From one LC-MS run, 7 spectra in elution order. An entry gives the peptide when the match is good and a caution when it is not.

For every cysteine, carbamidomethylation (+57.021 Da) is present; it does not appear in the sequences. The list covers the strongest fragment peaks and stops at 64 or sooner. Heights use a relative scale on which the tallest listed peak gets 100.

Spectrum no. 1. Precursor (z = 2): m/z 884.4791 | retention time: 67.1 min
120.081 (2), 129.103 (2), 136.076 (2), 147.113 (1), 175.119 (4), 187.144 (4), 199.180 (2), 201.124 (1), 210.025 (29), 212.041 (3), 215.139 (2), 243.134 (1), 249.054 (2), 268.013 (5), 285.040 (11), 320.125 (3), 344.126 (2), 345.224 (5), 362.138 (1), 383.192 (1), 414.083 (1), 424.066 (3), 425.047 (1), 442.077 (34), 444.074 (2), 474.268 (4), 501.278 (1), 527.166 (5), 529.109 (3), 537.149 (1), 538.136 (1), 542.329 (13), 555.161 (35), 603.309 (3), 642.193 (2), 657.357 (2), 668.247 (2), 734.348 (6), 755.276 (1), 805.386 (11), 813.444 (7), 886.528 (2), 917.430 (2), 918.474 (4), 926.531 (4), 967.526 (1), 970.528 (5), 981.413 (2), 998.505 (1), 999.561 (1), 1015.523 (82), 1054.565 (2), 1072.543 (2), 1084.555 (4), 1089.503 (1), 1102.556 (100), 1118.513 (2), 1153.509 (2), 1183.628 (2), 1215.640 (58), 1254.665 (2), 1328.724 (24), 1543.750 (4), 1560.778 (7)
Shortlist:
- TIEGLAEQIGVDPANLK - probable
Identified fragments:
120.081 2 none
129.103 2 y_1-H2O+
136.076 2 none
147.113 1 y_1+
175.119 4 none
187.144 4 a_2+
199.180 2 none
201.124 1 none
210.025 29 none
212.041 3 none
215.139 2 b_2+
243.134 1 none
249.054 2 none
268.013 5 none
285.040 11 none
320.125 3 none
344.126 2 none
345.224 5 none
362.138 1 none
383.192 1 b_4-H2O+
414.083 1 none
424.066 3 none
425.047 1 none
442.077 34 none
444.074 2 none
474.268 4 none
501.278 1 none
527.166 5 none
529.109 3 none
537.149 1 none
538.136 1 none
542.329 13 y_5+
555.161 35 none
603.309 3 none
642.193 2 none
657.357 2 y_6+
668.247 2 none
734.348 6 none
755.276 1 none
805.386 11 none
813.444 7 y_8+
886.528 2 none
917.430 2 none
918.474 4 none
926.531 4 y_9+
967.526 1 none
970.528 5 none
981.413 2 none
998.505 1 none
999.561 1 none
1015.523 82 none
1054.565 2 none
1072.543 2 none
1084.555 4 none
1089.503 1 none
1102.556 100 none
1118.513 2 none
1153.509 2 none
1183.628 2 y_11+
1215.640 58 none
1254.665 2 y_12+
1328.724 24 none
1543.750 4 none
1560.778 7 none

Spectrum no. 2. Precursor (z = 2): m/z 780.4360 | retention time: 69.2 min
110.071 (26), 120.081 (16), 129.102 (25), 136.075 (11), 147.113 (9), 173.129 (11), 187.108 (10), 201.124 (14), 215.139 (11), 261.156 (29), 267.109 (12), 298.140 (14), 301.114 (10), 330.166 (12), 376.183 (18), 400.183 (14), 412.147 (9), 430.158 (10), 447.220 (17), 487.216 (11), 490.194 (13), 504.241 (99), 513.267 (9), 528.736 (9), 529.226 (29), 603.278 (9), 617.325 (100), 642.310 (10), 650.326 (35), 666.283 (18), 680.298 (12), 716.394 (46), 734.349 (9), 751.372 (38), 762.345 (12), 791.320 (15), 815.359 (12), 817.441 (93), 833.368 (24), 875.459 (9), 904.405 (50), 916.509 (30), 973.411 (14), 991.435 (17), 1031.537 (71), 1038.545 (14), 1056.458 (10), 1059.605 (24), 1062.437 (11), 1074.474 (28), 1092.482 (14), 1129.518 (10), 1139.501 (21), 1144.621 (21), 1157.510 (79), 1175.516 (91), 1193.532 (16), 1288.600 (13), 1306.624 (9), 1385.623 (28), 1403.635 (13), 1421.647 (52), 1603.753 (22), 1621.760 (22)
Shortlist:
- ATSQIGTLSDIVLNK - uncertain
Identified fragments:
110.071 26 none
120.081 16 none
129.102 25 y_1-H2O+
136.075 11 none
147.113 9 y_1+
173.129 11 none
187.108 10 none
201.124 14 none
215.139 11 none
261.156 29 y_2+
267.109 12 none
298.140 14 none
301.114 10 none
330.166 12 none
376.183 18 none
400.183 14 none
412.147 9 none
430.158 10 none
447.220 17 none
487.216 11 none
490.194 13 none
504.241 99 none
513.267 9 none
528.736 9 none
529.226 29 none
603.278 9 none
617.325 100 none
642.310 10 b_7-NH3+
650.326 35 none
666.283 18 none
680.298 12 none
716.394 46 none
734.349 9 none
751.372 38 none
762.345 12 none
791.320 15 none
815.359 12 none
817.441 93 none
833.368 24 none
875.459 9 none
904.405 50 none
916.509 30 none
973.411 14 none
991.435 17 none
1031.537 71 none
1038.545 14 none
1056.458 10 none
1059.605 24 y_10+
1062.437 11 none
1074.474 28 none
1092.482 14 none
1129.518 10 none
1139.501 21 none
1144.621 21 none
1157.510 79 none
1175.516 91 none
1193.532 16 none
1288.600 13 none
1306.624 9 none
1385.623 28 none
1403.635 13 none
1421.647 52 none
1603.753 22 none
1621.760 22 none

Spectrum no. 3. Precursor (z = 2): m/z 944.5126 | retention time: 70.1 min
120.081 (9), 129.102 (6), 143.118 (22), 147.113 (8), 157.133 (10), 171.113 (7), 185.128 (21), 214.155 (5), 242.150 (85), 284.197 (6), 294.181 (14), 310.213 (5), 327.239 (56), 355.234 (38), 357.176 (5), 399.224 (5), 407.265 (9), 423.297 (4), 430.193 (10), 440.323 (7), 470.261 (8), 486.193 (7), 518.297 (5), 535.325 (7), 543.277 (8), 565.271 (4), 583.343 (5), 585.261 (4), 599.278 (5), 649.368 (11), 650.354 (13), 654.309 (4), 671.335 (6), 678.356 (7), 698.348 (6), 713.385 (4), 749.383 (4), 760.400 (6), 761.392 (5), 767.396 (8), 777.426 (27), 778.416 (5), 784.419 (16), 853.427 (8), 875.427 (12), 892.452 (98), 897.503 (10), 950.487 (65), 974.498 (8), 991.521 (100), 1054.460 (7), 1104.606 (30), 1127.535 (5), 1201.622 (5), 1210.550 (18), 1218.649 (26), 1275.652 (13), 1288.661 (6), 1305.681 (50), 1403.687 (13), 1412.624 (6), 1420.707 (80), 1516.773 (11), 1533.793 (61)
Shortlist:
- IAGILDSNIVNQN[Deamidated]QLFK - uncertain
- IAGILDSNIVN[Deamidated]QNQLFK - outside chance
The site of the modification is ambiguous.
Identified fragments (top candidate):
120.081 9 F immonium
129.102 6 y_1-H2O+
143.118 22 internal GI-CO
147.113 8 y_1+
157.133 10 a_2+
171.113 7 internal GI
185.128 21 b_2+
214.155 5 a_3+
242.150 85 b_3+
284.197 6 internal GIL
294.181 14 y_2+
310.213 5 none
327.239 56 a_4+
355.234 38 b_4+
357.176 5 internal N[Deamidated]QL
399.224 5 internal GILD
407.265 9 y_3+
423.297 4 none
430.193 10 internal LDSN
440.323 7 none
470.261 8 none
486.193 7 internal NQN[Deamidated]Q
518.297 5 y_4-NH3+
535.325 7 y_4+
543.277 8 none
565.271 4 none
583.343 5 b_6+
585.261 4 none
599.278 5 none
649.368 11 none
650.354 13 y_5+
654.309 4 none
671.335 6 none
678.356 7 none
698.348 6 none
713.385 4 none
749.383 4 none
760.400 6 none
761.392 5 none
767.396 8 y_13++
777.426 27 none
778.416 5 y_6+
784.419 16 b_8+
853.427 8 none
875.427 12 y_7-NH3+
892.452 98 y_7+
897.503 10 b_9+
950.487 65 none
974.498 8 y_8-NH3+
991.521 100 y_8+
1054.460 7 none
1104.606 30 y_9+
1127.535 5 none
1201.622 5 y_10-NH3+
1210.550 18 none
1218.649 26 y_10+
1275.652 13 none
1288.661 6 y_11-NH3+
1305.681 50 y_11+
1403.687 13 y_12-NH3+
1412.624 6 none
1420.707 80 y_12+
1516.773 11 y_13-NH3+
1533.793 61 y_13+

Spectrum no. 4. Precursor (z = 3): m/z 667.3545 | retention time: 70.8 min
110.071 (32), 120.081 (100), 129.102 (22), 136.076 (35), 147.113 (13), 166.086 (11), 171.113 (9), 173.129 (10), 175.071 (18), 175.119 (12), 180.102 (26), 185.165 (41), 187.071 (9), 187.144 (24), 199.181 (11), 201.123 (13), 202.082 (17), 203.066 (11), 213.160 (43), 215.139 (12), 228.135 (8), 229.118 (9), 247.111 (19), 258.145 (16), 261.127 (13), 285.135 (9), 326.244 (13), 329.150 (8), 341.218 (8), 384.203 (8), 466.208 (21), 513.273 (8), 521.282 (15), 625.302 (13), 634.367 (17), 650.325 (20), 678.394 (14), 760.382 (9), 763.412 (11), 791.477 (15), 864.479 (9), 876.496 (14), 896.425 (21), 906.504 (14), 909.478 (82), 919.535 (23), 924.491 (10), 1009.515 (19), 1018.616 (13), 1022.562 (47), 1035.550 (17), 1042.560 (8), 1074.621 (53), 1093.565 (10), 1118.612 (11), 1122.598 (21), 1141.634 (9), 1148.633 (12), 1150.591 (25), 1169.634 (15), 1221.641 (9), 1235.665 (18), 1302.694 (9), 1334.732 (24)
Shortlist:
- SAVLPAPDVPEGFTLAPYR - outside chance
Identified fragments:
110.071 32 none
120.081 100 F immonium
129.102 22 none
136.076 35 Y immonium
147.113 13 none
166.086 11 none
171.113 9 none
173.129 10 none
175.071 18 none
175.119 12 y_1+
180.102 26 none
185.165 41 none
187.071 9 none
187.144 24 none
199.181 11 none
201.123 13 none
202.082 17 none
203.066 11 none
213.160 43 none
215.139 12 none
228.135 8 none
229.118 9 none
247.111 19 none
258.145 16 b_3+
261.127 13 none
285.135 9 none
326.244 13 none
329.150 8 none
341.218 8 none
384.203 8 none
466.208 21 none
513.273 8 none
521.282 15 none
625.302 13 none
634.367 17 none
650.325 20 none
678.394 14 none
760.382 9 none
763.412 11 none
791.477 15 none
864.479 9 none
876.496 14 none
896.425 21 none
906.504 14 none
909.478 82 none
919.535 23 none
924.491 10 y_8+
1009.515 19 none
1018.616 13 none
1022.562 47 none
1035.550 17 none
1042.560 8 none
1074.621 53 none
1093.565 10 none
1118.612 11 none
1122.598 21 none
1141.634 9 none
1148.633 12 none
1150.591 25 y_10+
1169.634 15 none
1221.641 9 none
1235.665 18 none
1302.694 9 none
1334.732 24 none

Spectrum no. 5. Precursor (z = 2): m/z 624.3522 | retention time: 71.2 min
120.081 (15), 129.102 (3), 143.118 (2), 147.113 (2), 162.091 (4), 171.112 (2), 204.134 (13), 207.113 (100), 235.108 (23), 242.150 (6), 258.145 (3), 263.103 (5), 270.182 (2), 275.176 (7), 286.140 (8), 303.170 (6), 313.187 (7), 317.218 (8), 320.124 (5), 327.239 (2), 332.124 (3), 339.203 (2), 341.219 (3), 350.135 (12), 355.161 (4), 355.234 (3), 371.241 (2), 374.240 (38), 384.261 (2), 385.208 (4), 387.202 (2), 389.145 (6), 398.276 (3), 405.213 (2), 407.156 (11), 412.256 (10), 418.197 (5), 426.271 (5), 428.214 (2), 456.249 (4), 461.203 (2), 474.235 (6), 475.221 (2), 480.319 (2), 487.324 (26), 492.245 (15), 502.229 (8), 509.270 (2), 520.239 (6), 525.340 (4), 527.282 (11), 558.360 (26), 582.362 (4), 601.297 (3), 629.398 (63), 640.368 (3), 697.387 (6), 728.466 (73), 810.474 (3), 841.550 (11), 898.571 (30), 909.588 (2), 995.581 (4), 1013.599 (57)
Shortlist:
- SFDGLVAAIGLGK - secure
Identified fragments:
120.081 15 F immonium
129.102 3 y_1-H2O+
143.118 2 internal GL-CO
147.113 2 y_1+
162.091 4 none
171.112 2 internal GL
204.134 13 y_2+
207.113 100 a_2+
235.108 23 b_2+
242.150 6 internal VAA
258.145 3 none
263.103 5 internal FD
270.182 2 internal GLV
275.176 7 none
286.140 8 internal DGL
303.170 6 none
313.187 7 internal AAIG
317.218 8 y_3+
320.124 5 internal FDG
327.239 2 none
332.124 3 b_3-H2O+
339.203 2 none
341.219 3 internal GLVA
350.135 12 b_3+
355.161 4 none
355.234 3 internal LVAA
371.241 2 none
374.240 38 y_4+
384.261 2 none
385.208 4 internal DGLV
387.202 2 none
389.145 6 b_4-H2O+
398.276 3 none
405.213 2 none
407.156 11 b_4+
412.256 10 none
418.197 5 none
426.271 5 none
428.214 2 none
456.249 4 none
461.203 2 none
474.235 6 none
475.221 2 none
480.319 2 none
487.324 26 y_5+
492.245 15 a_5+
502.229 8 b_5-H2O+
509.270 2 none
520.239 6 b_5+
525.340 4 none
527.282 11 none
558.360 26 y_6+
582.362 4 none
601.297 3 b_6-H2O+
629.398 63 y_7+
640.368 3 none
697.387 6 none
728.466 73 y_8+
810.474 3 none
841.550 11 y_9+
898.571 30 y_10+
909.588 2 none
995.581 4 y_11-H2O+
1013.599 57 y_11+

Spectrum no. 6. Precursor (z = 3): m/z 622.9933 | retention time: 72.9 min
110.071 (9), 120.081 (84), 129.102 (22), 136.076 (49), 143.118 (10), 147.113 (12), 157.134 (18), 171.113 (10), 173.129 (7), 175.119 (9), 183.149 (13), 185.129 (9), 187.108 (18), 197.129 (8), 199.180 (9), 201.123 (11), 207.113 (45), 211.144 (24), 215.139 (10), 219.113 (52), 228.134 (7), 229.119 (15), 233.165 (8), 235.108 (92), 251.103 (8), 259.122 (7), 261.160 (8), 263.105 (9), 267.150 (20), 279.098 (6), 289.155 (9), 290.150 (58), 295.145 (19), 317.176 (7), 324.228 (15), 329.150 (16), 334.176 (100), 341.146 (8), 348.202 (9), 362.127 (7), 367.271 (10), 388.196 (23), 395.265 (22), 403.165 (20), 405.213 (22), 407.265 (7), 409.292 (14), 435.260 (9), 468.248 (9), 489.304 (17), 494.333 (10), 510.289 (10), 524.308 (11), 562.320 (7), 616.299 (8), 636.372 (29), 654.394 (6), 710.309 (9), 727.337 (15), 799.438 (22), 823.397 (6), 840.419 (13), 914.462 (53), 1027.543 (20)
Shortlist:
- AIGNQDQLLDYFTQLK - secure
Identified fragments:
110.071 9 none
120.081 84 F immonium
129.102 22 y_1-H2O+
136.076 49 Y immonium
143.118 10 none
147.113 12 y_1+
157.134 18 a_2+
171.113 10 none
173.129 7 none
175.119 9 none
183.149 13 none
185.129 9 b_2+
187.108 18 none
197.129 8 none
199.180 9 none
201.123 11 none
207.113 45 none
211.144 24 none
215.139 10 none
219.113 52 none
228.134 7 none
229.119 15 none
233.165 8 none
235.108 92 none
251.103 8 none
259.122 7 none
261.160 8 none
263.105 9 none
267.150 20 none
279.098 6 none
289.155 9 none
290.150 58 none
295.145 19 none
317.176 7 none
324.228 15 none
329.150 16 none
334.176 100 none
341.146 8 none
348.202 9 none
362.127 7 none
367.271 10 none
388.196 23 none
395.265 22 none
403.165 20 none
405.213 22 none
407.265 7 none
409.292 14 none
435.260 9 none
468.248 9 none
489.304 17 y_4+
494.333 10 none
510.289 10 none
524.308 11 none
562.320 7 none
616.299 8 none
636.372 29 y_5+
654.394 6 none
710.309 9 b_7-NH3+
727.337 15 b_7+
799.438 22 y_6+
823.397 6 b_8-NH3+
840.419 13 b_8+
914.462 53 y_7+
1027.543 20 y_8+

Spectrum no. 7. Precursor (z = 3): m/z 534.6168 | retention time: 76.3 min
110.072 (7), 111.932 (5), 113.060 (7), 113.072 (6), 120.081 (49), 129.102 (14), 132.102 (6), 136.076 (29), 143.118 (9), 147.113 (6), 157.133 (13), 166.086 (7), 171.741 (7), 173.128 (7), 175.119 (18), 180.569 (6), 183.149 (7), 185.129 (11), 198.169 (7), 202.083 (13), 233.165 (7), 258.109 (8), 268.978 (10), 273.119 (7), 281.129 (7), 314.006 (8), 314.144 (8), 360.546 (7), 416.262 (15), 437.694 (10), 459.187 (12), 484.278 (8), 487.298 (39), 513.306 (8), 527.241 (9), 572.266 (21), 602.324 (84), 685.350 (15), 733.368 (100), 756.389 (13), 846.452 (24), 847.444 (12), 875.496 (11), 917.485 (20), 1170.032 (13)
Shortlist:
- SNADALLAIMDAIQR - secure
Identified fragments:
110.072 7 none
111.932 5 none
113.060 7 none
113.072 6 none
120.081 49 none
129.102 14 none
132.102 6 none
136.076 29 none
143.118 9 none
147.113 6 none
157.133 13 internal AL-CO
166.086 7 none
171.741 7 none
173.128 7 none
175.119 18 y_1+
180.569 6 none
183.149 7 none
185.129 11 internal AL
198.169 7 none
202.083 13 b_2+
233.165 7 none
258.109 8 internal ADA
268.978 10 none
273.119 7 b_3+
281.129 7 none
314.006 8 none
314.144 8 none
360.546 7 none
416.262 15 y_3+
437.694 10 none
459.187 12 b_5+
484.278 8 none
487.298 39 y_4+
513.306 8 none
527.241 9 none
572.266 21 b_6+
602.324 84 y_5+
685.350 15 b_7+
733.368 100 y_6+
756.389 13 b_8+
846.452 24 y_7+
847.444 12 none
875.496 11 none
917.485 20 y_8+
1170.032 13 none

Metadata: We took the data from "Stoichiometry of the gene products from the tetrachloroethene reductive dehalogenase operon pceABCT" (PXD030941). Cell-free extracts and soluble and membrane fractions from cultures grown on H2 with tetrachloroethene were analysed by discovery shotgun proteomics. These runs guided peptide selection for a targeted, heavy-peptide quantification. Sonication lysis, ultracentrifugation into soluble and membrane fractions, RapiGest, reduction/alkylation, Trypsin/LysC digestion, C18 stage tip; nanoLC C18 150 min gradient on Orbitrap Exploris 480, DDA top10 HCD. The digesting enzyme was trypsin. Instrument = Orbitrap Exploris 480.